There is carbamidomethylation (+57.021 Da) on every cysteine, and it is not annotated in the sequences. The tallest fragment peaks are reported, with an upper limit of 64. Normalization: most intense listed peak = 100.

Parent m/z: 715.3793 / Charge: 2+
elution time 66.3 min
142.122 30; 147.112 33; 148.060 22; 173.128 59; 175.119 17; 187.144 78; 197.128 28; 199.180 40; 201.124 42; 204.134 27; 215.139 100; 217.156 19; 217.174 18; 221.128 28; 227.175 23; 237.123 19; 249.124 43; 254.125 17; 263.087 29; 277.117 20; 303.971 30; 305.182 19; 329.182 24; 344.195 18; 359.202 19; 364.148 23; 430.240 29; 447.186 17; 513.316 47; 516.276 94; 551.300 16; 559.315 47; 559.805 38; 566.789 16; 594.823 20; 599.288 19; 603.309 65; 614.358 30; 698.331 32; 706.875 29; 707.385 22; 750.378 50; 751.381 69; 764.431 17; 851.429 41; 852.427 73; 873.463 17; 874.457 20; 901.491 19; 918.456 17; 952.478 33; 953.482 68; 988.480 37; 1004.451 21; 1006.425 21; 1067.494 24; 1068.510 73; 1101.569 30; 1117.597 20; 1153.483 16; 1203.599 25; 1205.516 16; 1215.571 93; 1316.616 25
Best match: SLQIDCVAIAPSR
Confidence: almost certain, 99%
Alternative assignments: none
Molecular formula: C60H104N18O20S
Theoretical neutral mass: 1428.7395 Da
Precursor error: +3.2 ppm
Matched intensity: 16%
Cleavages seen: 8 of 12
Protein match: Receptor-interacting serine/threonine-protein kinase 1 (RIPK1, A0AAF6DMH7)
Position in protein: 320-332
Taxon: Bos taurus
Annotated peaks: 175.12 (y_1 +R); 359.20 (y_3 +PS); 430.24 (y_4 +A); 614.36 (y_6 +AI); 873.46 (y_8 +CV); 988.48 (y_9 +D); 1101.57 (y_10 +I); 551.30 (y_10 2+); 201.12 (b_2 +SL); 329.18 (b_3 +Q); 173.13 (a_2); 706.88 (p-NH3 2+)
Apparently also in the isolation window: LTFDTTFSPNTGK (2+, m/z 714.85): 147.11 (y_1); 204.13 (y_2); 215.14 (b_2); 305.18 (y_3); 516.28 (y_5); 603.31 (y_6); 750.38 (y_7); 851.43 (y_8); 952.48 (y_9); 1067.49 (y_10)

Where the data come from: The sample was prepared from Bos taurus. The proteins had been digested by trypsin. Instrument: Q Exactive, HCD.